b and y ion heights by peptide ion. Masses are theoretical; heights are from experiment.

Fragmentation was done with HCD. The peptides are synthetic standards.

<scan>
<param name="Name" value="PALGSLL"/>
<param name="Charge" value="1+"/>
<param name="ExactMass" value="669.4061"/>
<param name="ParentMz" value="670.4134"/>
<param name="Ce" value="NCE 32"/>
<x>169.097 245.186 282.181 339.203 426.235 502.324 539.319</x>
<rel_int>999 150 729 539 799 250 360</rel_int>
<label>"b(2)" "y(2)" "b(3)" "b(4)" "b(5)" "y(5)" "b(6)"</label>
</scan>

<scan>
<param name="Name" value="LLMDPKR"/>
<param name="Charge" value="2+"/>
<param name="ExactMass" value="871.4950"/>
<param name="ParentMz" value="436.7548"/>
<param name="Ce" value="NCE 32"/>
<x>175.119 227.175 258.150 323.671 380.213 400.267 515.294 646.334 759.418</x>
<rel_int>160 240 10 90 180 999 210 809 210</rel_int>
<label>"y(1)" "b(2)" "y(4)^2" "y(5)^2" "y(6)^2" "y(3)" "y(4)" "y(5)" "y(6)"</label>
</scan>

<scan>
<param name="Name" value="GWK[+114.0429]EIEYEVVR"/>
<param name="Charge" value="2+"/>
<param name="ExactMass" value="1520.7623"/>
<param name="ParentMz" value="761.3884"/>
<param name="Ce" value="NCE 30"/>
<x>175.119 244.108 274.187 373.256 486.246 502.298 615.289 639.838 665.362 728.373 732.878 794.404 857.415 907.488 1020.479 1036.531 1149.521 1248.589 1278.669</x>
<rel_int>110 120 70 100 420 90 100 519 270 80 100 509 30 589 20 999 10 10 220</rel_int>
<label>"y(1)" "b(2)" "y(2)" "y(3)" "b(3)" "y(4)" "b(4)" "y(9)^2" "y(5)" "b(5)" "y(10)^2" "y(6)" "b(6)" "y(7)" "b(7)" "y(8)" "b(8)" "b(9)" "y(9)"</label>
</scan>

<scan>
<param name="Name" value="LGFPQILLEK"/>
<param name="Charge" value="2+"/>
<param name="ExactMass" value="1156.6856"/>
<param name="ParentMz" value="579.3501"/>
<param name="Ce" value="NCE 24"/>
<x>147.113 171.113 276.155 318.181 389.239 415.234 420.763 494.297 502.324 543.293 615.408 656.377 743.466 769.461 840.519 882.545 987.587 1011.587 1044.609</x>
<rel_int>30 80 30 200 40 10 859 480 50 10 40 20 50 20 999 10 60 10 160</rel_int>
<label>"y(1)" "b(2)" "y(2)" "b(3)" "y(3)" "b(4)" "y(7)^2" "y(8)^2" "y(4)" "b(5)" "y(5)" "b(6)" "y(6)" "b(7)" "y(7)" "b(8)" "y(8)" "b(9)" "y(9)"</label>
</scan>

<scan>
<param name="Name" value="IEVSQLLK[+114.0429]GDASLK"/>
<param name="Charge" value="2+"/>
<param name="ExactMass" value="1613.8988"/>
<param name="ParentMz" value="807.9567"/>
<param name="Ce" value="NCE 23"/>
<x>147.113 243.134 260.197 342.202 347.229 418.266 429.234 533.293 557.293 590.314 593.843 637.359 670.377 686.893 734.904 751.415 783.461 832.452 945.536 1025.599 1058.620 1082.620 1186.679 1197.647 1268.684 1273.711 1355.717 1372.779 1468.801</x>
<rel_int>150 500 110 220 200 210 100 120 220 999 50 420 380 979 30 390 250 749 709 509 490 70 220 130 140 430 60 150 110</rel_int>
<label>"y(1)" "b(2)" "y(2)" "b(3)" "y(3)" "y(4)" "b(4)" "y(5)" "b(5)" "y(6)" "y(10)^2" "y(11)^2" "b(6)" "y(12)^2" "b(13)^2" "y(13)^2" "b(7)" "y(7)" "y(8)" "b(8)" "y(9)" "b(9)" "y(10)" "b(10)" "b(11)" "y(11)" "b(12)" "y(12)" "b(13)"</label>
</scan>

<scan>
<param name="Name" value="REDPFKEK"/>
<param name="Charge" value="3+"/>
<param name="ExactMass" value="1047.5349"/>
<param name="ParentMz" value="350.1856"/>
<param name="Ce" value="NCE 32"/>
<x>147.113 276.155 286.151 324.689 401.178 404.250 451.722 498.231 551.319 645.299</x>
<rel_int>60 190 230 100 999 130 20 120 210 40</rel_int>
<label>"y(1)" "y(2)" "b(2)" "y(5)^2" "b(3)" "y(3)" "b(7)^2" "b(4)" "y(4)" "b(5)"</label>
</scan>

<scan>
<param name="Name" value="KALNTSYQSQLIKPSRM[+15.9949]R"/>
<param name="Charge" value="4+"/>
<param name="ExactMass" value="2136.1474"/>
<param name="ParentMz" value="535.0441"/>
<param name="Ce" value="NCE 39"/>
<x>175.119 200.139 313.223 331.674 395.721 411.236 427.266 452.263 453.738 508.805 528.314 572.835 615.346 616.351 662.340 670.358 674.367 680.380 738.414 761.912 778.409 805.428 906.468</x>
<rel_int>999 85 149 149 234 64 106 340 21 404 276 255 510 808 128 85 85 191 213 106 234 85 128</rel_int>
<label>"y(1)" "b(2)" "b(3)" "y(5)^2" "y(6)^2" "y(10)^3" "b(4)" "y(7)^2" "b(8)^2" "y(8)^2" "b(5)" "y(9)^2" "b(6)" "y(10)^2" "y(5)" "y(17)^3" "b(12)^2" "y(11)^2" "b(13)^2" "y(12)^2" "b(7)" "y(13)^2" "b(8)"</label>
</scan>

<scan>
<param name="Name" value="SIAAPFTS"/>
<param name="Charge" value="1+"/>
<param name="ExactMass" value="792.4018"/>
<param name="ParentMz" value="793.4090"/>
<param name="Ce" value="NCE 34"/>
<x>201.123 207.098 272.160 343.198 354.166 451.219 522.256</x>
<rel_int>430 180 899 130 120 999 170</rel_int>
<label>"b(2)" "y(2)" "b(3)" "b(4)" "y(3)" "y(4)" "y(5)"</label>
</scan>

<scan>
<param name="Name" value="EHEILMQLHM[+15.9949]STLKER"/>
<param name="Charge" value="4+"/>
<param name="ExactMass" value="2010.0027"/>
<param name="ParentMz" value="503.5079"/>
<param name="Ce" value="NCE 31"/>
<x>175.119 216.632 267.109 273.174 304.162 323.698 339.843 377.538 396.151 420.224 432.257 440.731 463.904 501.599 509.261 539.293 545.341 565.803 622.320 629.832 646.388 695.352 733.420 751.895 753.360 880.456 881.419 1017.515</x>
<rel_int>200 30 519 200 270 30 130 40 390 20 440 130 130 80 999 80 180 569 629 270 30 490 280 330 170 210 140 70</rel_int>
<label>"y(1)" "y(3)^2" "b(2)" "y(4)^2" "y(2)" "y(5)^2" "y(8)^3" "y(9)^3" "b(3)" "y(10)^3" "y(3)" "y(7)^2" "y(11)^3" "y(12)^3" "y(8)^2" "y(13)^3" "y(4)" "y(9)^2" "b(5)" "y(10)^2" "y(5)" "y(11)^2" "y(6)" "y(12)^2" "b(6)" "y(7)" "b(7)" "y(8)"</label>
</scan>

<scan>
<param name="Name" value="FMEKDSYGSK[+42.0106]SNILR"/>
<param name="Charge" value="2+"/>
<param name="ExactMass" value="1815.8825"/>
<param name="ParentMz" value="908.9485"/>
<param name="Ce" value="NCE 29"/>
<x>175.119 279.116 288.203 401.287 408.159 515.330 536.254 602.362 651.281 705.373 738.313 769.894 772.468 835.414 859.500 901.376 916.521 1079.584 1166.616 1281.643 1409.738 1416.610 1538.781</x>
<rel_int>220 330 120 60 190 80 30 190 310 699 130 500 140 160 150 150 919 470 869 999 220 20 160</rel_int>
<label>"y(1)" "b(2)" "y(2)" "y(3)" "b(3)" "y(4)" "b(4)" "y(5)" "b(5)" "y(12)^2" "b(6)" "y(13)^2" "y(6)" "y(14)^2" "y(7)" "b(7)" "y(8)" "y(9)" "y(10)" "y(11)" "y(12)" "b(12)" "y(13)"</label>
</scan>

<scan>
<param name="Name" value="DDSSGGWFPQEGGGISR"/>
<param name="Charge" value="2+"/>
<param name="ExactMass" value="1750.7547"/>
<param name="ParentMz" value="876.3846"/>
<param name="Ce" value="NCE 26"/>
<x>175.119 231.061 262.151 318.093 432.257 450.730 489.278 519.168 524.265 546.299 675.342 705.247 803.401 852.316 900.453 1047.522 1233.601 1290.623 1347.644</x>
<rel_int>10 20 40 10 20 40 20 40 40 100 50 120 30 130 999 370 70 50 50</rel_int>
<label>"y(1)" "b(2)" "y(2)" "b(3)" "y(4)" "y(9)^2" "y(5)" "b(6)" "y(10)^2" "y(6)" "y(7)" "b(7)" "y(8)" "b(8)" "y(9)" "y(10)" "y(11)" "y(12)" "y(13)"</label>
</scan>

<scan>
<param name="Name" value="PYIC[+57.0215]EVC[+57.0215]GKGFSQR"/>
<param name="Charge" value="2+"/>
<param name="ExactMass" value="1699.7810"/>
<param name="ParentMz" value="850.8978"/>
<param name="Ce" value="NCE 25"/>
<x>261.123 374.207 594.299 663.281 664.298 720.840 762.349 779.416 802.371 939.447 1038.515 1107.496 1167.557 1327.588</x>
<rel_int>999 250 500 250 500 999 250 500 500 749 500 250 500 999</rel_int>
<label>"b(2)" "b(3)" "y(5)" "b(5)" "y(11)^2" "y(12)^2" "b(6)" "y(7)" "y(13)^2" "y(8)" "y(9)" "b(9)" "y(10)" "y(11)"</label>
</scan>

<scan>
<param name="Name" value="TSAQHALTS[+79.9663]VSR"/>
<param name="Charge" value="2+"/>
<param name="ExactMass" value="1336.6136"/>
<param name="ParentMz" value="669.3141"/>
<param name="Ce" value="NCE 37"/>
<x>175.119 189.087 388.183 525.242 596.279 709.363</x>
<rel_int>809 999 500 839 709 380</rel_int>
<label>"y(1)" "b(2)" "b(4)" "b(5)" "b(6)" "b(7)"</label>
</scan>